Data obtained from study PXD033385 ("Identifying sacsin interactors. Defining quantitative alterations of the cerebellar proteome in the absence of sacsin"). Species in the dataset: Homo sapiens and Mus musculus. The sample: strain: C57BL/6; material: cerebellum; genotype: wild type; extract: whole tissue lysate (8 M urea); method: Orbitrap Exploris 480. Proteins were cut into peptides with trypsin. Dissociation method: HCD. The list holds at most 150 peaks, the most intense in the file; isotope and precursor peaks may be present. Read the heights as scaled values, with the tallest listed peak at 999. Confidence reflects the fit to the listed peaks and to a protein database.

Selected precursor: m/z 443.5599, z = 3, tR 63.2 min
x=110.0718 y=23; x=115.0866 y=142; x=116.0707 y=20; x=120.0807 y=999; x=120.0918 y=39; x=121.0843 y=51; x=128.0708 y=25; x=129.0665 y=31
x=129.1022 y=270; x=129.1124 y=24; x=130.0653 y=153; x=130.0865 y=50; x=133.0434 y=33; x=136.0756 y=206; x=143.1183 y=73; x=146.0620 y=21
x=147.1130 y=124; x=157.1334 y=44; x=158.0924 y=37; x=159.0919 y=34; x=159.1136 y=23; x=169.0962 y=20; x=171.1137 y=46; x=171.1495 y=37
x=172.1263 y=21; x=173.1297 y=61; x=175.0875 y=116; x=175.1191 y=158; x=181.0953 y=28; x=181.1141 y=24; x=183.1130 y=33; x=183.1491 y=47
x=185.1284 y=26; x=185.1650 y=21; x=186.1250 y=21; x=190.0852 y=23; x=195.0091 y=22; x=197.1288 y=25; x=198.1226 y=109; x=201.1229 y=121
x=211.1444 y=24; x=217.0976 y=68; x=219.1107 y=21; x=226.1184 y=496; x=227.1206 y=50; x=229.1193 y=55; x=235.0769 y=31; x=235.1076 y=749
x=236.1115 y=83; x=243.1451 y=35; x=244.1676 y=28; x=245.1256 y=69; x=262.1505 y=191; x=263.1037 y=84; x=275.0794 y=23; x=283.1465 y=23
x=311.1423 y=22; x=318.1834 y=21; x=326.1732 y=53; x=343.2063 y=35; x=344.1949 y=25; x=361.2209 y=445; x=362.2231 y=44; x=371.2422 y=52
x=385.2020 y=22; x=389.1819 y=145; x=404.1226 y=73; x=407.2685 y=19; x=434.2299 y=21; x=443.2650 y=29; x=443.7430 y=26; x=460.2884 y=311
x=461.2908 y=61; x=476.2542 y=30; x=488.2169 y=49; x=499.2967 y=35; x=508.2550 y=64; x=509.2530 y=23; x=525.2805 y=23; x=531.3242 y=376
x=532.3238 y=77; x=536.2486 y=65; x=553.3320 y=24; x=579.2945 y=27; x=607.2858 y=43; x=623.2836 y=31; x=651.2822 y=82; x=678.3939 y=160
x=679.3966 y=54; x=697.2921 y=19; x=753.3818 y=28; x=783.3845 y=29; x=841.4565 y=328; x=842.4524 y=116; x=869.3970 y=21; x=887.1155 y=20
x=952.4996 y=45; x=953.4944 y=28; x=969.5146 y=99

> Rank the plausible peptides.
DFPQYFAVVSR
Estimated probability: 0.99

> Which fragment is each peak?
175.1191 y1, 262.1505 y2, 361.2209 y3, 181.1141 y3++, 460.2884 y4, 531.3242 y5, 678.3939 y6, 841.4565 y7, 969.5146 y8, 263.1037 b2, 488.2169 b4, 651.2822 b5, 869.3970 b7, 158.0924 y1-NH3, 245.1256 y2-NH3, 343.2063 y3-H2O, 344.1949 y3-NH3, 952.4996 y8-NH3, 476.2542 y8-H2O++, 525.2805 y9-NH3++, 235.1076 a2, 623.2836 a5, 143.1183 int. AV-CO, 171.1137 int. AV, 198.1226 int. PQ-CO, 226.1184 int. PQ, 318.1834 int. FAV, 389.1819 int. PQY, 536.2486 int. FPQY, 607.2858 int. PQYFA, 120.0807 immonium F, 129.1124 immonium R, 136.0756 immonium Y, 121.0843 immonium F isotope, 227.1206 int. PQ isotope, 236.1115 a2 isotope, 362.2231 y3 isotope, 461.2908 y4 isotope, 532.3238 y5 isotope, 679.3966 y6 isotope, 842.4524 y7 isotope, 953.4944 y8-NH3 isotope

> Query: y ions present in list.
y1, y2, y3, y4, y5, y6, y7 and y8.

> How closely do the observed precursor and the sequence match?
The expected m/z is 443.5593, making the error +1.3 ppm.

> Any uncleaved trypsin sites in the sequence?
Zero.